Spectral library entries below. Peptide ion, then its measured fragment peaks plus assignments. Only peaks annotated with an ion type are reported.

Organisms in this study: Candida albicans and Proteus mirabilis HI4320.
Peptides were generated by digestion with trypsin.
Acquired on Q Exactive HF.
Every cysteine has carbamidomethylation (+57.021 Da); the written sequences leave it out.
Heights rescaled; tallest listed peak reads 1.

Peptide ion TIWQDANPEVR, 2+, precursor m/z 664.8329
* [159.092] 1.00 "immonium W"
* [175.119] 0.21 "y1"
* [187.144] 0.79 "a2"
* [199.108] 0.11 "internal PE-CO"
* [209.092] 0.12 "internal PE-H2O"
* [215.139] 0.12 "b2"
* [227.103] 0.07 "internal PE"
* [274.188] 0.26 "y2"
* [315.143] 0.07 "internal WQ"
* [483.256] 0.11 "y4-NH3"
* [500.284] 0.30 "y4"
* [614.325] 0.08 "y5"
* [685.364] 0.37 "y6"
* [800.390] 0.45 "y7"
* [911.419] 0.22 "y8-NH3"
* [928.447] 0.28 "y8"
* [1114.526] 0.26 "y9"
Match probability: 0.99

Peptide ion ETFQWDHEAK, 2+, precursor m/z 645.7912
* [120.081] 1.00 "immonium F"
* [129.102] 0.21 "y1-H2O"
* [130.086] 0.12 "y1-NH3"
* [147.113] 0.15 "y1"
* [203.102] 0.23 "a2"
* [213.087] 0.25 "b2-H2O"
* [218.150] 0.15 "y2"
* [231.098] 0.31 "b2"
* [253.094] 0.08 "internal DH"
* [267.109] 0.15 "internal HE"
* [276.135] 0.16 "internal FQ"
* [329.183] 0.10 "y3-H2O"
* [382.136] 0.10 "internal DHE"
* [439.169] 0.08 "internal WDH"
* [484.251] 0.27 "y4"
* [568.216] 0.10 "internal WDHE"
* [599.277] 0.15 "y5"
* [785.358] 0.21 "y6"
* [896.392] 0.12 "y7-NH3"
Match probability: 0.99

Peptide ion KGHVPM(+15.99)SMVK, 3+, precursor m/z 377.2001
* [129.102] 1.00 "y1-H2O"
* [130.086] 0.64 "y1-NH3"
* [147.113] 0.65 "y1"
* [186.124] 0.11 "b2"
* [246.181] 0.25 "y2"
* [294.158] 0.19 "internal GHV"
* [305.170] 0.20 "b3-H2O"
* [306.156] 0.40 "b3-NH3"
* [323.182] 0.48 "b3"
* [405.224] 0.30 "b4-NH3"
* [422.248] 0.17 "b4"
* [463.168] 0.20 "internal PM(+15.99)SM"
* [464.254] 0.16 "y4"
* [547.290] 0.21 "y5-CH4SO"
* [611.288] 0.21 "y5"
* [644.343] 0.30 "y6-CH4SO"
Match probability: 0.95